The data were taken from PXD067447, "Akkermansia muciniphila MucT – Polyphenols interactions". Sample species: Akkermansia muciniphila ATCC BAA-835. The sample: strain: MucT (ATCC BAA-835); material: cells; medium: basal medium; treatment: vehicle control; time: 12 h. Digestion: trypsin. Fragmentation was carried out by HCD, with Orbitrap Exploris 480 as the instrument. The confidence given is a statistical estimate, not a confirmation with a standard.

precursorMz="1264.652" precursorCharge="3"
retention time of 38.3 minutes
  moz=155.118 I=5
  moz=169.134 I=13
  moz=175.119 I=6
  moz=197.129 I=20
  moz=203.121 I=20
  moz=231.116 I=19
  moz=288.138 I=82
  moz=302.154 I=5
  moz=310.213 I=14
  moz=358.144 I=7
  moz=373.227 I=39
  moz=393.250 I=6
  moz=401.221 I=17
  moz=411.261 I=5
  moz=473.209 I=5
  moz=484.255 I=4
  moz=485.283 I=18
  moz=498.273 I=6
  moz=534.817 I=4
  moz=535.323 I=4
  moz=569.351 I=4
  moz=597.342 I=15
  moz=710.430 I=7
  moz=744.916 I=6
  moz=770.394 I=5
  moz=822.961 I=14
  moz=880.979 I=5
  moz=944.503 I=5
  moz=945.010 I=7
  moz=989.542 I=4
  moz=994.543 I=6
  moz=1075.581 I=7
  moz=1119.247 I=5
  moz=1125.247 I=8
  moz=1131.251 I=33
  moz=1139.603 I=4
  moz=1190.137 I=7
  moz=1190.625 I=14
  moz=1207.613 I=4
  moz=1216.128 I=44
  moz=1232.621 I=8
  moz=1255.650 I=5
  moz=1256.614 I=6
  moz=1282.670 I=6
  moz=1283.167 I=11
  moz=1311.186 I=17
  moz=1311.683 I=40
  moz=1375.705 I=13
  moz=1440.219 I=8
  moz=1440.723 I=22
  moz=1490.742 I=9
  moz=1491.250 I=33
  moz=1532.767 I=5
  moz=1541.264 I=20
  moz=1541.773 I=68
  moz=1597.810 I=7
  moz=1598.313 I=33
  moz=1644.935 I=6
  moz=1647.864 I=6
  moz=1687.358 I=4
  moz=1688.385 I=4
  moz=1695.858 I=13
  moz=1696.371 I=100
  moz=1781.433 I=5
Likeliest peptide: VMGLPVITTEEGGQ[Deamidated]TQYVQDGVSGYIVPVRNSAAVR
Confidence: 25%
Other possibilities: VMGLPVITTEEGGQTQYVQDGVSGYIVPVRNSAAVR via the M+1 peak (15%); VMGLPVITTEEGGQTQ[Deamidated]YVQDGVSGYIVPVRNSAAVR (10%); VMGLPVITTEEGGQTQYVQ[Deamidated]DGVSGYIVPVRNSAAVR (5%); none of these (45%)
What each peak is (best match): {"169.134": "internal-PV-CO", "175.119": "y1", "197.129": "internal-PV", "203.121": "a2", "231.116": "b2", "288.138": "b3", "302.154": "internal-MGL", "310.213": "internal-LPV", "373.227": "a4", "401.221": "b4", "411.261": "internal-PVIT", "485.283": "y9^2", "498.273": "b5", "534.817": "y10^2", "535.323": "y10^2+i", "569.351": "a6", "597.342": "b6", "710.430": "b7", "744.916": "y14^2", "822.961": "y16^2", "944.503": "y18^2", "945.010": "y18^2+i", "1075.581": "y20^2", "1139.603": "y21^2", "1190.137": "y22^2", "1283.167": "y24^2", "1311.683": "y25^2", "1440.723": "y27^2", "1491.250": "y28^2", "1532.767": "y29-H2O^2", "1541.773": "y29^2", "1598.313": "y30^2", "1644.935": "y16", "1647.864": "y31^2", "1687.358": "y32-H2O^2", "1696.371": "y32^2", "1781.433": "y34^2"}